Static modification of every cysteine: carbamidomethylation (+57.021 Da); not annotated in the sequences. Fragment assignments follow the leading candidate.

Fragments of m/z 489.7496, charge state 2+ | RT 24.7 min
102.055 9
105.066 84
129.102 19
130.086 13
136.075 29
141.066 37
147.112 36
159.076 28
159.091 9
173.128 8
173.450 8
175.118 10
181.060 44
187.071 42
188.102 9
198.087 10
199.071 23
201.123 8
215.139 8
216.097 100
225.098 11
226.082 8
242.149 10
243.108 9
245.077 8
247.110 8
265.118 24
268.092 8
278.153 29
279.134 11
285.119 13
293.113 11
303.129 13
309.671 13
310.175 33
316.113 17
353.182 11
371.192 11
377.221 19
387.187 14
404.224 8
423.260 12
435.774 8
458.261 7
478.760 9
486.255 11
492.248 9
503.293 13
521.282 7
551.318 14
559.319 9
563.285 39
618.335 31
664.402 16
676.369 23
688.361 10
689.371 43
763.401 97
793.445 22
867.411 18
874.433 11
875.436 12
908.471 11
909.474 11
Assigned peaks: {"y(1)-H2O": 129.102, "y(1)-NH3": 130.086, "y(1)": 147.112, "a(2)": 188.102, "b(2)-H2O": 198.087, "b(2)-NH3": 199.071, "b(2)": 216.097, "y(2)": 278.153, "b(3)-H2O": 285.119, "b(3)": 303.129, "y(3)": 377.221, "internal SIAD": 387.187, "y(4)": 492.248, "y(5)": 563.285, "y(6)": 676.369, "y(7)": 763.401, "y(8)-NH3": 874.433, "y(8)-NH3 isotope": 875.436}
Top candidate: SQSIADVMK (secure, 99%)
Modified residues: none
Molecular formula: C40H71N11O15S
Calculated monoisotopic mass: 977.4852 Da
Error: -0.5 ppm
Bond coverage: 7 of 8
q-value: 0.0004
Observed mass: 977.485 Da

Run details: The protease here was trypsin. The instrument was Orbitrap Fusion, and the fragmentation method was HCD.